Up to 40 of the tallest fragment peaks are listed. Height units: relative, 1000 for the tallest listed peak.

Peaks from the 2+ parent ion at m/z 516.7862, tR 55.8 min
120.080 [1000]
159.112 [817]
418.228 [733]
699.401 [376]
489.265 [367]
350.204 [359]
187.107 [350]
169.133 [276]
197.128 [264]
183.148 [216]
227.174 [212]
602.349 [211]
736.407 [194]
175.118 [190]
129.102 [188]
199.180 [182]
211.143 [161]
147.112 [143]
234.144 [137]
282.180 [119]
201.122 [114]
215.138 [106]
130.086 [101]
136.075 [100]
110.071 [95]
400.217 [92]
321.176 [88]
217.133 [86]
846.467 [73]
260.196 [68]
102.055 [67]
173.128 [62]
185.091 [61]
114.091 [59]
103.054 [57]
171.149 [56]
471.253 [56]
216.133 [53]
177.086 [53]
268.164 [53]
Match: SVFPLAPSSK
Probability correct: 99%
PTMs: none | Chemical formula: C48H77N11O14 | Calculated mass: 1031.5651 Da | Matched intensity: 71% | Bond coverage: 8 of 9 | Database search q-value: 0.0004 | Precursor neutral mass: 1031.558 Da
Matched peaks:
- y1 +K, 147.112
- y2 +S, 234.144
- y3 +S, 321.176
- y4 +P, 418.228
- y5 +A, 489.265
- y6 +L, 602.349
- y7 +P, 699.401
- y7 2+, 350.204
- y8 +F, 846.467
- b2 +SV, 187.107
- y1-H2O, 129.102
- y1-NH3, 130.086
- y2-H2O, 216.133
- y4-H2O, 400.217
- y5-H2O, 471.253
- a2, 159.112
- int. PL-CO, 183.148
- int. PS, 185.091
- int. PL, 211.143
- int. PLA, 282.180
- imm F, 120.080

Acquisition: The study covers Mycobacterium tuberculosis and Homo sapiens. Conditions of this sample: extract: FASP tryptic digest. The enzyme used for digestion was trypsin. Instrument used: Q Exactive. Fragmentation used: HCD.